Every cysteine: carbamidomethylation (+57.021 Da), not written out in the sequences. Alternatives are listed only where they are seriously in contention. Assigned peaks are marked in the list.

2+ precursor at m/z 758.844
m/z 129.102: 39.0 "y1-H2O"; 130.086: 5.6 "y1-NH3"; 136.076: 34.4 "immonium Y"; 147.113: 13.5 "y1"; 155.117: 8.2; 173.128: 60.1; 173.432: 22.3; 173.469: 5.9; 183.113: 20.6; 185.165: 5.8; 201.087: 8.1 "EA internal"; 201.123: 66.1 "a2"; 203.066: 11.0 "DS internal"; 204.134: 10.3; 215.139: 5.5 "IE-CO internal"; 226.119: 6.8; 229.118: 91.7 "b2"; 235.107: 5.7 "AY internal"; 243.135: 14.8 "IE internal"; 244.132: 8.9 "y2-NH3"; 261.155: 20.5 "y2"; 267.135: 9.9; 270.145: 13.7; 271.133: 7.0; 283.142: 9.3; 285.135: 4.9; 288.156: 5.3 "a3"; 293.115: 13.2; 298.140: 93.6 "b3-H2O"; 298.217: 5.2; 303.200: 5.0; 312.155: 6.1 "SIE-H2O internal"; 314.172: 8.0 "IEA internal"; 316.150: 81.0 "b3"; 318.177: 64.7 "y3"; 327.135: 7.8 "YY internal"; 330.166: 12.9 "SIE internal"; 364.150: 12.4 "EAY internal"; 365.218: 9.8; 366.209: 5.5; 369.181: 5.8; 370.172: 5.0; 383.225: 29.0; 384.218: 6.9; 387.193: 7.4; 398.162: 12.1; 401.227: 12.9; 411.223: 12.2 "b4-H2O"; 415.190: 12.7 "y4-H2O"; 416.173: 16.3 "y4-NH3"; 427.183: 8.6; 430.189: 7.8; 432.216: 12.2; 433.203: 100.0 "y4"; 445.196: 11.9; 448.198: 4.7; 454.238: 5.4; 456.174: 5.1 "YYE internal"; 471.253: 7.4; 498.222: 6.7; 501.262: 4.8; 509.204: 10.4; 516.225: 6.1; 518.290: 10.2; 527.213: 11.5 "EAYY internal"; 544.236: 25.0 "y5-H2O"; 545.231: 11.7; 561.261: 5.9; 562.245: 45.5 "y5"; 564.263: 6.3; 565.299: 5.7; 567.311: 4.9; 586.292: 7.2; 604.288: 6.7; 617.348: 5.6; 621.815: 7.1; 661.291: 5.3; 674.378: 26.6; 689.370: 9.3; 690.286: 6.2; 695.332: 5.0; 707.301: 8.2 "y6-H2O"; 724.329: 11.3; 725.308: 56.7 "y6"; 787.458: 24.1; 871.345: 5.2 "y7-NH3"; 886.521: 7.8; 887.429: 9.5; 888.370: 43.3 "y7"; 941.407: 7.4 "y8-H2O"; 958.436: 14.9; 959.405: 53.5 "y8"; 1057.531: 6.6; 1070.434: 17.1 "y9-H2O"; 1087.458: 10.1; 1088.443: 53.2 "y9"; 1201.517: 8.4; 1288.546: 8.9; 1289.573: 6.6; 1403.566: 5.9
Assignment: LDSIEAYYEN[+0.9840]GNK
Confidence in the match: 0.98
Modified residues: deamidation on N10; Theoretical neutral mass: 1515.6729 Da; Matched intensity: 63%; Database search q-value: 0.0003; Protein match: MORN repeat protein (HMPREF0397_0213, D5RAH8); Position in protein: 142-154; Residues whose order the peaks leave open: L1-D2

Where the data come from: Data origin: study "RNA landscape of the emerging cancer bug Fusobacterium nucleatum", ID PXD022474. The sample analysed here came from Fusobacterium nucleatum subsp. nucleatum ATCC 23726. Recorded for this sample: strain: ATCC 23726. Digested with trypsin. The measurements used Orbitrap Fusion as the mass spectrometer and HCD for fragmentation.